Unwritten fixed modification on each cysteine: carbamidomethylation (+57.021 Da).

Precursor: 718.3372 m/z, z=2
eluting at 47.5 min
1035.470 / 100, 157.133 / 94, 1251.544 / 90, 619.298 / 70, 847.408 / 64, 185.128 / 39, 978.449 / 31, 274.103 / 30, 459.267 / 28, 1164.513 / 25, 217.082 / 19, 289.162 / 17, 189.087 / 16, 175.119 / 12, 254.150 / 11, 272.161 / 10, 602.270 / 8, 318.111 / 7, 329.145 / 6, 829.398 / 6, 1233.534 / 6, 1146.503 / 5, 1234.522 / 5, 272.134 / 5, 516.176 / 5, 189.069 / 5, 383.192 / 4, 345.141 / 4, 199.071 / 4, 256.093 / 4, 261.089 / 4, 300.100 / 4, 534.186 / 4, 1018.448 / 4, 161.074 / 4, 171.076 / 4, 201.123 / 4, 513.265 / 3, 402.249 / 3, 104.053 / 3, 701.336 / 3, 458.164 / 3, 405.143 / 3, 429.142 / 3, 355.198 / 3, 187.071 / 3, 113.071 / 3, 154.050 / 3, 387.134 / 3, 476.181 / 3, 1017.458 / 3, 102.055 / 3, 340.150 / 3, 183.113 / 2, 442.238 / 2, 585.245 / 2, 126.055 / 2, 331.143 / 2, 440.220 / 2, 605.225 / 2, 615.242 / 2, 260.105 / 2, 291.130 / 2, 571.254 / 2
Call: AISEGMEVCGINR (0.99)
Modified residues: only the fixed ones
Precursor error: +0.2 ppm
Matched intensity: 92%
Bond coverage: 10 of 12
Protein: ATP-dependent 6-phosphofructokinase (pfkA, Q8DTX6)
Taxon: Streptococcus mutans
Observed mass: 1434.660 Da
Peak annotations:
175.119 y1
289.162 y2
402.249 y3
459.267 y4
619.298 y5
847.408 y7
978.449 y8
1035.470 y9
1164.513 y10
1251.544 y11
185.128 b2
272.161 b3
272.134 y2-NH3
442.238 y4-NH3
602.270 y5-NH3
701.336 y6-NH3
829.398 y7-H2O
1017.458 y9-H2O
1018.448 y9-NH3
1146.503 y10-H2O
1233.534 y11-H2O
1234.522 y11-NH3
254.150 b3-H2O
383.192 b4-H2O
571.254 b6-H2O
157.133 a2
161.074 int. GM-CO
183.113 int. IS-H2O
187.071 int. EG
189.069 int. GM
189.087 int. SE-CO
199.071 int. SE-H2O
201.123 int. IS
217.082 int. SE
256.093 int. SEG-H2O
260.105 int. VC
261.089 int. ME
274.103 int. SEG
300.100 int. EGM-H2O
318.111 int. EGM
331.143 int. CGI
405.143 int. SEGM
102.055 immonium E
104.053 immonium M

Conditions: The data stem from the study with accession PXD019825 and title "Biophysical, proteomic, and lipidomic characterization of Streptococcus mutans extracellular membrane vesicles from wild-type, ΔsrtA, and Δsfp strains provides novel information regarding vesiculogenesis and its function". Sample source (organism): Streptococcus mutans serotype C. Proteins were subjected to digestion with trypsin. The spectra were recorded on Q Exactive HF.